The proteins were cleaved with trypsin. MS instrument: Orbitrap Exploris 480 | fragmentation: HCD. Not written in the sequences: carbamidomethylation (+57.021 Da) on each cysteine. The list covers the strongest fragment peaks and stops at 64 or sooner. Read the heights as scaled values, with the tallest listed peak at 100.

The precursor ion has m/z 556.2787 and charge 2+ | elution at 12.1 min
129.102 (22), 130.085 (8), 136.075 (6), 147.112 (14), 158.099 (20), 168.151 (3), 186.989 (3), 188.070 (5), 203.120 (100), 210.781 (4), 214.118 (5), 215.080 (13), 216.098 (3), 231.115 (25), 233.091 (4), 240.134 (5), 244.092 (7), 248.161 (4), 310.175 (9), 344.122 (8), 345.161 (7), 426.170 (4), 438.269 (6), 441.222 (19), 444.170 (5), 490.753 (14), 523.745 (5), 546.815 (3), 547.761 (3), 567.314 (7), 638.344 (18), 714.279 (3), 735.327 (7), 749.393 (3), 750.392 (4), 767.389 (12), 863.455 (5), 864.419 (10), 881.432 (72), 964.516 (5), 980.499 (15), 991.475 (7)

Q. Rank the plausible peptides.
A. MVNEAEKYK [0.99]

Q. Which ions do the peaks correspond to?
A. 147.112 -> y1; 310.175 -> y2; 438.269 -> y3; 567.314 -> y4; 638.344 -> y5; 767.389 -> y6; 881.432 -> y7; 441.222 -> y7(2+); 980.499 -> y8; 490.753 -> y8(2+); 231.115 -> b2; 345.161 -> b3; 129.102 -> y1-H2O; 130.085 -> y1-NH3; 203.120 -> a2; 547.761 -> precursor-NH3(2+); 214.118 -> int(VN); 216.098 -> int(NE-CO); 244.092 -> int(NE); 444.170 -> int(NEAE); 136.075 -> imm Y